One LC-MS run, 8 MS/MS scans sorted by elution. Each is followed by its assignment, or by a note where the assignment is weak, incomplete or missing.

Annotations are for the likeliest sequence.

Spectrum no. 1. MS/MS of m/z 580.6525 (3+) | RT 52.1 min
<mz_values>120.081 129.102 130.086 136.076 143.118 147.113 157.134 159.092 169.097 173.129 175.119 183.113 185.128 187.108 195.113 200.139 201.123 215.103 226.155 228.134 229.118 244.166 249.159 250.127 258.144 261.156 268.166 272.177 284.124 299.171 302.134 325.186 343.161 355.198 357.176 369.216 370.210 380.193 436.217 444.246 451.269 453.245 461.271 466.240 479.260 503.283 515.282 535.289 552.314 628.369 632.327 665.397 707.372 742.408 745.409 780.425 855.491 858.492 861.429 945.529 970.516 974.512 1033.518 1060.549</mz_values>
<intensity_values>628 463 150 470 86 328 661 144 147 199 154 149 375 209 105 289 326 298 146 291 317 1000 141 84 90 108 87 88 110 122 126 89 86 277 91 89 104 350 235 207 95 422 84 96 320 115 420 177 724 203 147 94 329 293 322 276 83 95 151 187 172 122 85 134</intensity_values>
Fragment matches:
y1 +K 147.11
b2 +NL 228.13
b5 +LPN 552.31
b6 +I 665.40
y1-H2O 129.10
y1-NH3 130.09
y2-H2O 258.14
b5-NH3 535.29
b10-NH3 1060.55
a2 200.14
Proposed peptide: NLLPNIESPVTRQ(deam)EK at M+1 (outside chance, 15%); NLLPNIESPVTRQEK at M+2 (outside chance, 10%); N(deam)LLPNIESPVTRQEK at M+1 (outside chance, 10%); NLLPN(deam)IESPVTRQEK at M+1 (outside chance, 5%)

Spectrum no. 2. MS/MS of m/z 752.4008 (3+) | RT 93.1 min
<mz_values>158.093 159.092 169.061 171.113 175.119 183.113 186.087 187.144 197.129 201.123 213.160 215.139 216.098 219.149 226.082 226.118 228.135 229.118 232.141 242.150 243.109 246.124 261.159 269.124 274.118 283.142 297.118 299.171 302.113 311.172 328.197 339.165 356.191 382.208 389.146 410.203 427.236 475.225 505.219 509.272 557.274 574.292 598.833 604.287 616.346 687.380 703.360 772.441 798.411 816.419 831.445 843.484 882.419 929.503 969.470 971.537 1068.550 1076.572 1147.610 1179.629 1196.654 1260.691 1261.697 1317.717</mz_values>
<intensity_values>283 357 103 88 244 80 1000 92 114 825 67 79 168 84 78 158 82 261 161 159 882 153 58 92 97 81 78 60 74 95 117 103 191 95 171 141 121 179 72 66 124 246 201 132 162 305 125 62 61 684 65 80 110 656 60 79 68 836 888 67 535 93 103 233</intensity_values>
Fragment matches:
y5 616.35
y6 +R 772.44
y7 +A 843.48
y8 +Q 971.54
y10 +PQ 1196.65
y10++ 598.83
b2 +DI 229.12
y10-NH3 1179.63
a2 201.12
immonium W 159.09
Proposed peptide: DISWDLTNLPQQARPPFQK at M+1 (favoured, 80%)

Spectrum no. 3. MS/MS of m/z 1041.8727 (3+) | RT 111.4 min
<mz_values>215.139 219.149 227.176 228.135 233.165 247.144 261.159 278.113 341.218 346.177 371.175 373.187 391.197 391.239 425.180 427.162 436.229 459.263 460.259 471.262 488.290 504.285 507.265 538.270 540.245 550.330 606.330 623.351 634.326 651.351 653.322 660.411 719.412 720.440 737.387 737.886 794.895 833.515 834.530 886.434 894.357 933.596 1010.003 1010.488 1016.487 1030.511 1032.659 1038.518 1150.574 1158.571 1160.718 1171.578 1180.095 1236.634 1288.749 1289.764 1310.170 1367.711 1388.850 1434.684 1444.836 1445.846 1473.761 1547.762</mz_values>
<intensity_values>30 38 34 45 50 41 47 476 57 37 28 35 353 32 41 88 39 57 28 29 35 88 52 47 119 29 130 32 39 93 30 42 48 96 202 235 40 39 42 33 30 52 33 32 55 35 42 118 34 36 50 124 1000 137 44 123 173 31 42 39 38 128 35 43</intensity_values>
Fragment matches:
y8 1016.49
y12 1473.76
y12++ 737.39
y13++ +D 794.90
y17++ 1010.00
y18++ +G 1038.52
y21++ +PSV 1180.10
y22++ +I 1236.63
y23++ +F 1310.17
b2 +YN 278.11
b3 +L 391.20
b4 +I 504.29
b5 +F 651.35
y21-NH3++ 1171.58
b3-H2O 373.19
b5-NH3 634.33
a5 623.35
internal LI 227.18
internal NL 228.14
internal IF-CO 233.17
internal IF 261.16
internal NLI 341.22
internal NLIF 488.29
y12++ isotope 737.89
Proposed peptide: YNLIFIPSVGPGYIDTSIRPWNTQNTR at M+1 (probable, 90%)

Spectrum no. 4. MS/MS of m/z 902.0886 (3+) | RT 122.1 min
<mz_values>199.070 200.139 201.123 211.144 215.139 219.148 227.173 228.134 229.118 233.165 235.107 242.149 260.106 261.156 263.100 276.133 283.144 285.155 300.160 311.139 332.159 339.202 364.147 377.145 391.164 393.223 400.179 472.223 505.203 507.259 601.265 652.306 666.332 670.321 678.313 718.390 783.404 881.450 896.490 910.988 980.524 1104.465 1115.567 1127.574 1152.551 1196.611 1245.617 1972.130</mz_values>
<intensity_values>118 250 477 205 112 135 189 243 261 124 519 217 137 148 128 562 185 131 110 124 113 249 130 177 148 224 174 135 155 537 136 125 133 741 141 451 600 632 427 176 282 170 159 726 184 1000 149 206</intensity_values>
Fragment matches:
y4 507.26
y5 +Y 670.32
y6 +I 783.40
y7 +I 896.49
b2 +NL 228.13
b9 1104.47
y5-H2O 652.31
a2 200.14
internal PIQ 339.20
internal DNF 377.15
internal QDNF 505.20
Proposed peptide: NLQDNFQEDPIQM(ox)SMIIYSC(cam)LK at M+1 (favoured, 65%); NLQDNFQEDPIQMSM(ox)IIYSC(cam)LK at M+1 (outside chance, 20%)

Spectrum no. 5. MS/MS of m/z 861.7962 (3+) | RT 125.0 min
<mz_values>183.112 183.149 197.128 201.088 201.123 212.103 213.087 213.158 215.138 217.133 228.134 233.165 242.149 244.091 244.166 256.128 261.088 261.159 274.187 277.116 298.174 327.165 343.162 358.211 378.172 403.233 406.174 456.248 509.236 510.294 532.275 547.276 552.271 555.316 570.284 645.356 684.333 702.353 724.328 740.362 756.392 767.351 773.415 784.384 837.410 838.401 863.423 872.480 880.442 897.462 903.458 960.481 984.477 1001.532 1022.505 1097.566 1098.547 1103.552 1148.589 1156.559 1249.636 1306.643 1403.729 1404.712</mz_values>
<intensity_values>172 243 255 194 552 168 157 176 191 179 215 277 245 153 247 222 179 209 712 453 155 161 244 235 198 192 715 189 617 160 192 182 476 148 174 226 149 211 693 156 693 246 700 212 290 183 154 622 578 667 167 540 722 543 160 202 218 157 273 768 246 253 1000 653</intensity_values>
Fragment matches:
y2 +VR 274.19
y3 +E 403.23
y4 +E 532.28
y5 +I 645.36
y6 +Q 773.42
y7 +V 872.48
y8 +E 1001.53
y9 +F 1148.59
y10 +T 1249.64
y11 +G 1306.64
y12 +P 1403.73
y12++ 702.35
b2 +IN 228.13
b3 +N(deam) 343.16
b5 +VI 555.32
b7 +DN 784.38
b8 +L 897.46
y6-NH3 756.39
b7-NH3 767.35
b8-NH3 880.44
internal PGT 256.13
internal APGT 327.17
internal IDNL 456.25
Proposed peptide: INN(deam)VIDNLIVAPGTFEVQIEEVR (probable, 85%); IN(deam)NVIDNLIVAPGTFEVQIEEVR (outside chance, 10%)

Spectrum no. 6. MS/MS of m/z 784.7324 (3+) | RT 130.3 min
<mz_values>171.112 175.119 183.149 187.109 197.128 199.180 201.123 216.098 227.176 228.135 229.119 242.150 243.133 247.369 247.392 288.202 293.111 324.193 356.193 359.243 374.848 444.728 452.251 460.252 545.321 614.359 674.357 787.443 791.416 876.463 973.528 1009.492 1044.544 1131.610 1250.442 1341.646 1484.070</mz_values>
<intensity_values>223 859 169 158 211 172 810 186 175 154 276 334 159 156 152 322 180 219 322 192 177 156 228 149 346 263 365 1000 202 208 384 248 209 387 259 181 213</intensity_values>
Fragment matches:
y1 +R 175.12
y2 +L 288.20
y3 +A 359.24
y4 +W 545.32
y5 +E 674.36
y6 +L 787.44
y7 +W 973.53
y8 +A 1044.54
y9 +S 1131.61
b2 +GL 171.11
internal LL-CO 199.18
internal LD-CO 201.12
internal SQ 216.10
internal LL 227.18
internal LD 229.12
internal LE 243.13
internal YE 293.11
Proposed peptide: GLLDLYEASQESAWLEWALR at M+2 (secure, 99%)

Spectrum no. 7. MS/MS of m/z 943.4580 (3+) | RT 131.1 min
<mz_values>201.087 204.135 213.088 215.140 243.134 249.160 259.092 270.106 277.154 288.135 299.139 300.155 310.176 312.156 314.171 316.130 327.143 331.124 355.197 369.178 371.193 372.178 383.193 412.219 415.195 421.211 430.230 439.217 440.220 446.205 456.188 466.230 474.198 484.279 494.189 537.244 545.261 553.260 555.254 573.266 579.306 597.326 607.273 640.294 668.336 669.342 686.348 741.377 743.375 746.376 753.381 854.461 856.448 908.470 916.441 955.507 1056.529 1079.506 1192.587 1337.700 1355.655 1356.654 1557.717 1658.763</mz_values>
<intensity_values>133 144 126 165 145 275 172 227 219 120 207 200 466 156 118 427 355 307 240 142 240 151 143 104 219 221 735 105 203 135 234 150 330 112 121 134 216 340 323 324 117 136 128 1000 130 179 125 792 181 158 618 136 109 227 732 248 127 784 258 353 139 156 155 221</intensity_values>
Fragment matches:
y2 +YK 310.18
y3 +E 439.22
y4 +N 553.26
y5 +S 640.29
y6 +I 753.38
y7 +Y 916.44
y8 +Y 1079.51
y9 +L 1192.59
y10 +Y 1355.66
y12 +SD 1557.72
y13 +T 1658.76
b4 474.20
b5 +V 573.27
b6 +I 686.35
b7 +G 743.38
b8 +I 856.45
b10 +EA 1056.53
y3-H2O 421.21
b3-H2O 327.14
b4-H2O 456.19
b5-H2O 555.25
b6-H2O 668.34
a4 446.21
internal EA 201.09
internal LT 215.14
internal IE 243.13
internal YL-CO 249.16
internal YL 277.15
internal TW 288.14
internal GIE 300.16
internal IEA 314.17
internal WE 316.13
internal SNE 331.12
internal GIEA 371.19
internal WEV 415.20
internal YLY 440.22
internal SNEY 494.19
b6-H2O isotope 669.34
y10 isotope 1356.65
Proposed peptide: GTWEVIGIEALTSDYLYYISNEYK at M+1 (secure, 99%)

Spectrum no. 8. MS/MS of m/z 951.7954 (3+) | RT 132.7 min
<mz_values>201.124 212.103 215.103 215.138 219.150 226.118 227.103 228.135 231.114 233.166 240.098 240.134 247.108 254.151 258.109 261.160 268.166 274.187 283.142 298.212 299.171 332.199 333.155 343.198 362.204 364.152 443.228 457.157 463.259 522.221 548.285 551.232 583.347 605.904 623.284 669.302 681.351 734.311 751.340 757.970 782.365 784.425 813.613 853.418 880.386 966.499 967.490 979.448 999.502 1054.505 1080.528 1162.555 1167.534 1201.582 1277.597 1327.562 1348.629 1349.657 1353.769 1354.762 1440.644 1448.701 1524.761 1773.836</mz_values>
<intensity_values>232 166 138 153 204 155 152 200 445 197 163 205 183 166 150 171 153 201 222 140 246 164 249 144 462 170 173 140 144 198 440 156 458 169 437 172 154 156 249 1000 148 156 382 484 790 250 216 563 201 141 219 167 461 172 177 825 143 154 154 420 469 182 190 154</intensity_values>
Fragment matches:
y3 +SQK 362.20
y4 +T 463.26
y5 +C(cam) 623.28
y6 +Q 751.34
y7 +E 880.39
y8 +V 979.45
y10 +ST 1167.53
y11 +C(cam) 1327.56
y12 +I 1440.64
b4 522.22
b6 +FL 782.37
b7 +A 853.42
b8 +L 966.50
y6-NH3 734.31
b2-H2O 247.11
internal LAL 298.21
internal IGQ 299.17
internal FLA 332.20
internal GQF 333.16
Proposed peptide: YTEQFLALIGQFIC(cam)STVEQC(cam)TSQK at M+2 (secure, 98%)

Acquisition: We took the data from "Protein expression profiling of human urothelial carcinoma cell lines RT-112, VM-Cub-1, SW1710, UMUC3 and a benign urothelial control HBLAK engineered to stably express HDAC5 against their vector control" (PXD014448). The sample was prepared from Homo sapiens. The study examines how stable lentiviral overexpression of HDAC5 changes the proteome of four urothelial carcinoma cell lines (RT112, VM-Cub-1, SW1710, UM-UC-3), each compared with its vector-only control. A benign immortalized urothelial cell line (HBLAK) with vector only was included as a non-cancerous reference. Conditions of this sample: strain: SW1710; material: cultured cells; genotype: empty vector control; health: urothelial carcinoma; medium: DMEM GlutaMAX with 10% fetal calf serum. Proteins were digested with trypsin. Acquisition details: instrument Q Exactive, fragmentation HCD.